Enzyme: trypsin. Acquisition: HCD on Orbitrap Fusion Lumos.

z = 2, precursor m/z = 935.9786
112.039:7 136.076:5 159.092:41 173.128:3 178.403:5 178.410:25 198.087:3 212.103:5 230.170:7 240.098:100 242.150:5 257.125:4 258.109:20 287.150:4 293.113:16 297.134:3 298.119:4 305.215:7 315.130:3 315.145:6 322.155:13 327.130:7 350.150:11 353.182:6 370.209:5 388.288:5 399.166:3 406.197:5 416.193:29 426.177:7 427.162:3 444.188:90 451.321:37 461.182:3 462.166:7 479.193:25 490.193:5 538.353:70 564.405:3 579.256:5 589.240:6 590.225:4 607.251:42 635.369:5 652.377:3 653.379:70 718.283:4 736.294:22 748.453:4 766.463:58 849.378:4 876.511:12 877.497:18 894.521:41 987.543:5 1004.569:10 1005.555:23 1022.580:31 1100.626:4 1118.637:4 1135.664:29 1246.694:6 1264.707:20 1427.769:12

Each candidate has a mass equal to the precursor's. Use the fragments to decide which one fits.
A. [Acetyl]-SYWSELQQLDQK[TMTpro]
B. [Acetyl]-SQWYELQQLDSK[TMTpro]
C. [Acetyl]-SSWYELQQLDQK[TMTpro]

The answer is [Acetyl]-SQWYELQQLDSK[TMTpro], option B.

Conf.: 99%
Fragment ions: 136.076 -> immonium Y | 159.092 -> immonium W | 240.098 -> b2-H2O | 242.150 -> int. LQ | 257.125 -> int. QQ | 258.109 -> b2 | 287.150 -> int. QW-CO | 293.113 -> int. YE | 305.215 -> tag ion | 315.145 -> int. QW | 322.155 -> int. WY-CO | 350.150 -> int. WY | 370.209 -> int. LQQ | 406.197 -> int. YEL | 416.193 -> a3 | 426.177 -> b3-H2O | 427.162 -> b3-NH3 | 444.188 -> b3 | 451.321 -> y1 | 461.182 -> int. WYE-H2O | 479.193 -> int. WYE | 538.353 -> y2 | 579.256 -> a4 | 589.240 -> b4-H2O | 590.225 -> b4-NH3 | 607.251 -> b4 | 635.369 -> y3-H2O | 653.379 -> y3 | 718.283 -> b5-H2O | 736.294 -> b5 | 748.453 -> y4-H2O | 766.463 -> y4 | 849.378 -> b6 | 876.511 -> y5-H2O | 877.497 -> y5-NH3 | 894.521 -> y5 | 1004.569 -> y6-H2O | 1005.555 -> y6-NH3 | 1022.580 -> y6 | 1118.637 -> y7-NH3 | 1135.664 -> y7 | 1246.694 -> y8-H2O | 1264.707 -> y8 | 1427.769 -> y9